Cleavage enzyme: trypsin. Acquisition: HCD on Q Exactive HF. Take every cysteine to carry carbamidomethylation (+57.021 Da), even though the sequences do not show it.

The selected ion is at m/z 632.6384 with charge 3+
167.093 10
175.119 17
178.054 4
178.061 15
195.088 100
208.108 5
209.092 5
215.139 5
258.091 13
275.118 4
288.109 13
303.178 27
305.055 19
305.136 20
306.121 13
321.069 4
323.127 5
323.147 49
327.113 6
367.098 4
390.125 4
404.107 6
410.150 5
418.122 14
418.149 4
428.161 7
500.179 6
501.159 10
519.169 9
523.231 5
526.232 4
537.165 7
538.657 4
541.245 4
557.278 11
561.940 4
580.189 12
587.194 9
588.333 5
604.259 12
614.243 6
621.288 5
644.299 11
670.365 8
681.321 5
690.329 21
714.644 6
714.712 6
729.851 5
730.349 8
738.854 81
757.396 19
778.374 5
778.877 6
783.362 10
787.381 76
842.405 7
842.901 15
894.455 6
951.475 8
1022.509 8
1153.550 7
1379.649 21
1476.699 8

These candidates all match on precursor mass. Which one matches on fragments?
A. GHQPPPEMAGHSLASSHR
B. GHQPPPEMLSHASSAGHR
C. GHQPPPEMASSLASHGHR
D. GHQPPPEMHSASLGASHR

A: GHQPPPEMAGHSLASSHR. b and y ions matched in the spectrum: 15 for A, 10 for B, 11 for C and 10 for D.

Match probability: 99%
Fragment ions: 195.088 b2; 738.854 y14^2; 787.381 y15^2; 323.147 b3; 690.329 y13^2; 1379.649 y13; 305.136 b3-H2O; 757.396 y7; 175.119 y1; 842.901 y16-NH3^2; 306.121 b3-NH3; 557.278 y5; 167.093 a2; 1022.509 y10; 730.349 y14-NH3^2; 951.475 y9; 670.365 y6; 1476.699 y14; 842.405 y16-H2O^2; 1153.550 y11; 894.455 y8; 778.877 y15-H2O^2+i; 729.851 y14-H2O^2; 778.374 y15-H2O^2; 681.321 y13-H2O^2; 526.232 internal PPEMA